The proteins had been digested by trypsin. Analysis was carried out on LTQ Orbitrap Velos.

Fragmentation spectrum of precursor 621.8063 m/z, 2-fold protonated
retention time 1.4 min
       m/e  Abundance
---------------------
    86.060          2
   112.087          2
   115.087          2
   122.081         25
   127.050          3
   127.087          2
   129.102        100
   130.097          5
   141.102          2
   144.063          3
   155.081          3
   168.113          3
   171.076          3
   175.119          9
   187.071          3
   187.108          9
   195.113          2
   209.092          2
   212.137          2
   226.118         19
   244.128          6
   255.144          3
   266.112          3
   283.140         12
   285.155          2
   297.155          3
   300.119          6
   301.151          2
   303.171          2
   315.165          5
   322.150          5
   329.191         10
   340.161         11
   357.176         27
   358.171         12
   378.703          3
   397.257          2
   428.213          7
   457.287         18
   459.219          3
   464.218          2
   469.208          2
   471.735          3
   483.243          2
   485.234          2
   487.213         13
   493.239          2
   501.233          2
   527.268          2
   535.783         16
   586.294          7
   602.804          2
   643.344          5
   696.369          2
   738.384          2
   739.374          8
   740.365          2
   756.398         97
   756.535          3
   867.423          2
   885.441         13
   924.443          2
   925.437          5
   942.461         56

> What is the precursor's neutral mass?
Computed: 1241.598 Da. Method: (m/z − 1.00728) × 2.

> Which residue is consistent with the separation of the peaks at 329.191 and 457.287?
Delta = 128.096; match: lysine (K) (residue mass 128.095).

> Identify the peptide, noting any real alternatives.
GDKGEP[Oxidation]GEKGPR
Conf.: very likely, 90%

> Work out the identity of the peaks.
175.119: y1, 329.191: y3, 457.287: y4, 643.344: y6, 756.398: y7, 378.703: y7^2, 885.441: y8, 942.461: y9, 471.735: y9^2, 535.783: y10^2, 301.151: b3, 358.171: b4, 487.213: b5, 255.144: y2-NH3, 738.384: y7-H2O, 739.374: y7-NH3, 867.423: y8-H2O, 924.443: y9-H2O, 925.437: y9-NH3, 527.268: y10-NH3^2, 283.140: b3-H2O, 340.161: b4-H2O, 469.208: b5-H2O, 459.219: a5, 127.087: int GP-CO, 155.081: int GP, 171.076: int P[Oxidation]G, 187.071: int GE, 244.128: int DK, 297.155: int KGE-H2O, 300.119: int GEP[Oxidation], 315.165: int KGE, 428.213: int KGEP[Oxidation], 485.234: int P[Oxidation]GEKG, 112.087: imm R-NH3

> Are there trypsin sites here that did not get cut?
2 altogether: after K3 and K9.

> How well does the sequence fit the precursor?
The calculated m/z equals 621.8073; accordingly, the error equals -1.6 ppm.

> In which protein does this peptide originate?
Collagen alpha-2(I) chain (COL1A2, P08123), residues 1006 to 1017.

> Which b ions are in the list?
b3, b4 and b5.